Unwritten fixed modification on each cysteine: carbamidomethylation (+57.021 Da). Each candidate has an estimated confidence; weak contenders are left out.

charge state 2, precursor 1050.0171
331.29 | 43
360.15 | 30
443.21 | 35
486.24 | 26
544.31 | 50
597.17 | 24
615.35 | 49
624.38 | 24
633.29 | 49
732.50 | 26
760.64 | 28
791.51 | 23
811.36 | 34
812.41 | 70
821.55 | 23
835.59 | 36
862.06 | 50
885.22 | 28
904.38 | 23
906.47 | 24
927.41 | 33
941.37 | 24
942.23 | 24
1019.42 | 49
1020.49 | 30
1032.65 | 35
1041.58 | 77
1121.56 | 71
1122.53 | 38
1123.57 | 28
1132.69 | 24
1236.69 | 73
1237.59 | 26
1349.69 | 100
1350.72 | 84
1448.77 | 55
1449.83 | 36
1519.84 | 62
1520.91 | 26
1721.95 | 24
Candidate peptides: {"ETFTTAVIDGHDGMGHVIAK": "99%"}
Modified residues: none
Formula: C91H143N25O30S
Monoisotopic mass: 2098.0153 Da
Share of listed intensity explained: 63%
Backbone bonds with an ion: 13 of 19
Annotation:
331.29 | 43 = y_3
360.15 | 30 = b_3-H2O
443.21 | 35 = ?
486.24 | 26 = ?
544.31 | 50 = ?
597.17 | 24 = ?
615.35 | 49 = ?
624.38 | 24 = y_6
633.29 | 49 = b_6-H2O
732.50 | 26 = b_7-H2O
760.64 | 28 = y_15++
791.51 | 23 = ?
811.36 | 34 = y_16++
812.41 | 70 = y_8
821.55 | 23 = ?
835.59 | 36 = b_16++
862.06 | 50 = ?
885.22 | 28 = b_17++
904.38 | 23 = ?
906.47 | 24 = ?
927.41 | 33 = y_9
941.37 | 24 = b_18++
942.23 | 24 = ?
1019.42 | 49 = ?
1020.49 | 30 = ?
1032.65 | 35 = ?
1041.58 | 77 = ?
1121.56 | 71 = y_11
1122.53 | 38 = y_11 isotope
1123.57 | 28 = ?
1132.69 | 24 = ?
1236.69 | 73 = y_12
1237.59 | 26 = y_12 isotope
1349.69 | 100 = y_13
1350.72 | 84 = y_13 isotope
1448.77 | 55 = y_14
1449.83 | 36 = y_14 isotope
1519.84 | 62 = y_15
1520.91 | 26 = y_15 isotope
1721.95 | 24 = y_17

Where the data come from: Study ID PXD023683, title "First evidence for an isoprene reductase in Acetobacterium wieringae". Experimental condition: organism: enrichment culture (Acetobacterium wieringae and Comamonas sp.); material: cells; medium: H2/bicarbonate minimal medium; treatment: isoprene; time: 10 days. Proteolytic enzyme: trypsin. Acquired on Orbitrap Fusion Lumos with HCD. Low-resolution MS/MS; allow 0.5 m/z on fragment masses.